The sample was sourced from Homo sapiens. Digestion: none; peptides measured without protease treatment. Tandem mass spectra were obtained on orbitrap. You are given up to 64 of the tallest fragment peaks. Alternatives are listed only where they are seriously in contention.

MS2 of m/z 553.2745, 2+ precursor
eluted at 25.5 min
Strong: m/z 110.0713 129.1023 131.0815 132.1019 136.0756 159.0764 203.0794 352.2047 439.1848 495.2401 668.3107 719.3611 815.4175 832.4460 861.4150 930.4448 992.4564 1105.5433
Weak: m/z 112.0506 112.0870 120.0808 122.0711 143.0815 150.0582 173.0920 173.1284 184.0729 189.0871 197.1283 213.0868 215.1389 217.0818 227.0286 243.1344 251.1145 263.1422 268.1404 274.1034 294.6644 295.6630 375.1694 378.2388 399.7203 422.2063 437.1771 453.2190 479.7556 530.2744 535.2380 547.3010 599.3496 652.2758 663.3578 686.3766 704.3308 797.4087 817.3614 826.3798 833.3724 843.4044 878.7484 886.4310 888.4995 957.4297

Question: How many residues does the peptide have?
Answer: The peptide is 9 residues long.

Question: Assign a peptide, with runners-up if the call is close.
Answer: SADERQRML, probability 99%

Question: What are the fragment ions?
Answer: 112.0870 = immonium R-NH3, 131.0815 = a2, 132.1019 = y1, 159.0764 = b2, 263.1422 = y2, 274.1034 = b3, 352.2047 = y5++, 422.2063 = b7++, 530.2744 = y4-NH3, 547.3010 = y4, 686.3766 = y5-NH3, 815.4175 = y6-NH3, 826.3798 = b7-NH3, 832.4460 = y6, 843.4044 = b7, 930.4448 = y7-NH3, 1105.5433 = p

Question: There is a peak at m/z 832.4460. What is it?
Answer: Assignment for m/z 832.4460: y6, i.e. the last 6 residues (ERQRML), charge 1+.